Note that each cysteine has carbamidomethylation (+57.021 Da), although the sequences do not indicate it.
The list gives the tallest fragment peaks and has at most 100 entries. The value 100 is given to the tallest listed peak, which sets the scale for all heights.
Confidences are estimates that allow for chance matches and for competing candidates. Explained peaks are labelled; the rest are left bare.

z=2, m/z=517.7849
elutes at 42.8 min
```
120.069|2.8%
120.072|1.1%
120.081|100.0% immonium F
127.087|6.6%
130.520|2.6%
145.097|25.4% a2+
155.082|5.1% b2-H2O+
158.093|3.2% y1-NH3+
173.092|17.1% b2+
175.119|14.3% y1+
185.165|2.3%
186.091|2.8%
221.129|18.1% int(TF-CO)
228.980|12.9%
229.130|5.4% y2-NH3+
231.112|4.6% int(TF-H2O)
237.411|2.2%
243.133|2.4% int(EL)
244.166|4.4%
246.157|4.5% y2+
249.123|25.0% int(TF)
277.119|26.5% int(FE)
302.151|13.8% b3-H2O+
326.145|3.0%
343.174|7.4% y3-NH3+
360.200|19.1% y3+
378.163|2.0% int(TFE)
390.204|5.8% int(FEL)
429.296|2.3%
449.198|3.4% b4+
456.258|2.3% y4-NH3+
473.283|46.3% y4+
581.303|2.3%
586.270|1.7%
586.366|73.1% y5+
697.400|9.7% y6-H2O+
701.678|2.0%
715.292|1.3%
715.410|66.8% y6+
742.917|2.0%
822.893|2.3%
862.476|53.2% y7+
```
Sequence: ATFELINAR, probability 0.99
Modified residues: none | Molecular formula: C46H75N13O14 | Theoretical neutral mass: 1033.5556 Da | Intensity explained: 91% | Bond coverage: 7 of 8 | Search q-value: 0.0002 | Measured neutral mass: 1033.555 Da

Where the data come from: The peptides come from proteins digested with trypsin. Fragmentation by HCD; spectra measured on Orbitrap Exploris 480.